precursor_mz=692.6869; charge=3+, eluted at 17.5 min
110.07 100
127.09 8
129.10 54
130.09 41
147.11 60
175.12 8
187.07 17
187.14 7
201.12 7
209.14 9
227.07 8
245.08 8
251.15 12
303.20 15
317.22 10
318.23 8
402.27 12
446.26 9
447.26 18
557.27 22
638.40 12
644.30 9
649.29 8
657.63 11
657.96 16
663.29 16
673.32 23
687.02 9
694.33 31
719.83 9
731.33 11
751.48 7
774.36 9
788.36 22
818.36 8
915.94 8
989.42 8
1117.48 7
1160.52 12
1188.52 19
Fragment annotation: 147.11 is y1, 303.20 is y3, 402.27 is y4, 638.40 is y6, 751.48 is y7, 557.27 is b4, 644.30 is b5, 731.33 is b6, 818.36 is b7, 989.42 is b9, 1117.48 is b10, 1188.52 is b11, 663.29 is b12++, 719.83 is b13++, 788.36 is b14++, 915.94 is b17++, 129.10 is y1-H2O, 130.09 is y1-NH3, 1160.52 is a11, 687.02 is prec-NH3+++, 227.07 is int(ED-H2O), 245.08 is int(ED), 251.15 is int(HI), 110.07 is immonium H
Suggested sequence: (+57.02)-RVEDSSSNGQAHIHVVGVK
Confidence: about even
Other contenders: RVE(+57.02)DSSSNGQAHIHVVGVK (less likely); RVED(+57.02)SSSNGQAHIHVVGVK (less likely)
The doubt is over which residue is modified.
Precursor neutral mass: 2075.039 Da

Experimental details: Origin (species): Homo sapiens. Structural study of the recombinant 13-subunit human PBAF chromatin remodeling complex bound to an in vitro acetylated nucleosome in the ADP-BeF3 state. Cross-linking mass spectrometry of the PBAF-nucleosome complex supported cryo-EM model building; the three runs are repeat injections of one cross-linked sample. The protein sample was treated with trypsin for digestion. Acquired on Q Exactive with HCD.